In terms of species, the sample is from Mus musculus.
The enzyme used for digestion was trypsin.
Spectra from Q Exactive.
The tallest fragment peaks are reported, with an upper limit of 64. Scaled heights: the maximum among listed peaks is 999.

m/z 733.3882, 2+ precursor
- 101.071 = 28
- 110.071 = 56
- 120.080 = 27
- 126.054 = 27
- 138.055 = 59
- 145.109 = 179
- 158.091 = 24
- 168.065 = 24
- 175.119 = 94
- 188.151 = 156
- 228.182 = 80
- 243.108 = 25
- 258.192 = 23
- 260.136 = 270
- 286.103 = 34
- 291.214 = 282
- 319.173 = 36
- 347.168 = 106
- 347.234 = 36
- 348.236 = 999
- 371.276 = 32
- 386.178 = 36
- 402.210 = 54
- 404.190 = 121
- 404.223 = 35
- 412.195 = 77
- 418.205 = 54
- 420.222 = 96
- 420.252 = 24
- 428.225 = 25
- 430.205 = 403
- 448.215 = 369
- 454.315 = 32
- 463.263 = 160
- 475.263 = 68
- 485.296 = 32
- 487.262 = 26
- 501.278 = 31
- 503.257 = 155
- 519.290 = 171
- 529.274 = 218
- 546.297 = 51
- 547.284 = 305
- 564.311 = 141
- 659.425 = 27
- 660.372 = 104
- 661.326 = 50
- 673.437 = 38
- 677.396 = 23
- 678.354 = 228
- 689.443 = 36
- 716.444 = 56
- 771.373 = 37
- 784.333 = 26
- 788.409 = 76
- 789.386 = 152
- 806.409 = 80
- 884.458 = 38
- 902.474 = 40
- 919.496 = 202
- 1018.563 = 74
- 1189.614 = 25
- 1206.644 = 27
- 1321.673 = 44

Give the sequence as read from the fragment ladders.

Precursor m/z = 733.3882, charge = 2+, neutral mass = 1464.762 Da.

y ladder, starting at 19.018 for water plus a proton, read from the C-terminus:
y1 291.214: +272.196 = K(+144.10)
y2 348.236: +57.022 = G
y3 463.263: +115.027 = D
y4 564.311: +101.048 = T
y5 678.354: +114.043 = N
y6 806.409: +128.055 = Q
y7 919.496: +113.087 = L/I
y8 1018.563: +99.067 = V
y10 1206.644: +188.081 = possibly G + M, or S + T
Taking the last y ion from MH+ leaves 259.13 = D with the terminal +144.10

Series: b; read from: N-terminus; start: a proton (1.007):
b1 260.136: +259.129 = D with the terminal +144.10
b2 347.168: +87.032 = S
b3 448.215: +101.047 = T
b4 547.284: +99.069 = V
b5 660.372: +113.088 = L/I
b7 902.474: +242.102 = possibly N + Q

Assigned peptide (+144.10)-DSTVLQNTDGK(+144.10), theoretical mass 1464.766 Da. The steps do not tell L from I, so the letters chosen there are not shown by the ladders.

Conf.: near certain, 99%
Peaks accounted for:
mz,ion
291.214,y1 +K(+144.10)
348.236,y2 +G
463.263,y3 +D
564.311,y4 +T
678.354,y5 +N
806.409,y6 +Q
919.496,y7 +L
1018.563,y8 +V
1206.644,y10 +ST
260.136,b1 +(+144.10)-D
347.168,b2 +S
448.215,b3 +T
547.284,b4 +V
660.372,b5 +L
902.474,b7 +QN
546.297,y4-18
661.326,y5-17
788.409,y6-18
789.386,y6-17
1189.614,y10-17
430.205,b3-18
529.274,b4-18
884.458,b7-18
319.173,a2
420.222,a3
519.290,a4
243.108,int QN
101.071,imm Q
145.109,cleaved tag